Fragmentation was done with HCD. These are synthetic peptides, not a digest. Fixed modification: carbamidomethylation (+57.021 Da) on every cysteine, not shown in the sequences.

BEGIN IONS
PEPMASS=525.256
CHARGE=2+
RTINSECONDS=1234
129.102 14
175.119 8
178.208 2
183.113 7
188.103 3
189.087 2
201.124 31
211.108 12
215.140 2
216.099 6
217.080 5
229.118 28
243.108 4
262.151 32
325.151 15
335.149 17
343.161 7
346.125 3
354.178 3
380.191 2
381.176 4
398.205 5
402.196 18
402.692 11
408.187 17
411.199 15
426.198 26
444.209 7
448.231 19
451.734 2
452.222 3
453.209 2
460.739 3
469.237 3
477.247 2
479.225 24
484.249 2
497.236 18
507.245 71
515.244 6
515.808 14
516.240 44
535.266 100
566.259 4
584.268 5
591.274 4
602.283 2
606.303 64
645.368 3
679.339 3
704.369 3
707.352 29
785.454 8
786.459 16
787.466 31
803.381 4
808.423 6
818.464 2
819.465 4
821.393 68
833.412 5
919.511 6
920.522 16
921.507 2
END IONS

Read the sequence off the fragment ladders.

Converting the precursor at m/z 525.256 (2+) to neutral mass gives 1048.497 Da.

From a start of water plus a proton (19.018), the y ions read from the C-terminal end:
y1 175.119: +156.101 = R
y2 335.149: +160.030 = C(+57.02)
y3 448.231: +113.082 = L/I
y4 535.266: +87.035 = S
y5 606.303: +71.037 = A
y6 707.352: +101.049 = T
y7 821.393: +114.041 = N
What is left from the last y ion to MH+: 228.11 = possibly D + L/I, or E + V, or M + P

b ladder, starting at 1.007 for a proton, read from the N-terminus:
b2 229.118: +228.111 = possibly D + L/I, or E + V, or M + P
b3 343.161: +114.043 = N
b4 444.209: +101.048 = T
b5 515.244: +71.035 = A
b6 602.283: +87.039 = S
How far from the last b ion to MH+ minus water? 429.21 = a gap, not read here

Result: [gap 228.111]NTASLCR, incomplete where a mass is shown. Any L could be I.

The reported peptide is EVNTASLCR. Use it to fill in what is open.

EV accounts for the 228.111 gap (calc. 228.111).
Total: 1048.497 Da calculated, 1048.497 Da from the precursor.

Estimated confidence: very high, 99%
Assigned peaks: 175.119 y1, 335.149 y2, 448.231 y3, 535.266 y4, 606.303 y5, 707.352 y6, 354.178 y6^2+, 821.393 y7, 411.199 y7^2+, 460.739 y8^2+, 229.118 b2, 343.161 b3, 444.209 b4, 515.244 b5, 602.283 b6, 803.381 y7-H2O, 402.196 y7-H2O^2+, 402.692 y7-NH3^2+, 451.734 y8-H2O^2+, 452.222 y8-NH3^2+, 211.108 b2-H2O, 325.151 b3-H2O, 426.198 b4-H2O, 497.236 b5-H2O, 584.268 b6-H2O, 201.124 a2, 188.103 NT-CO internal, 216.099 NT internal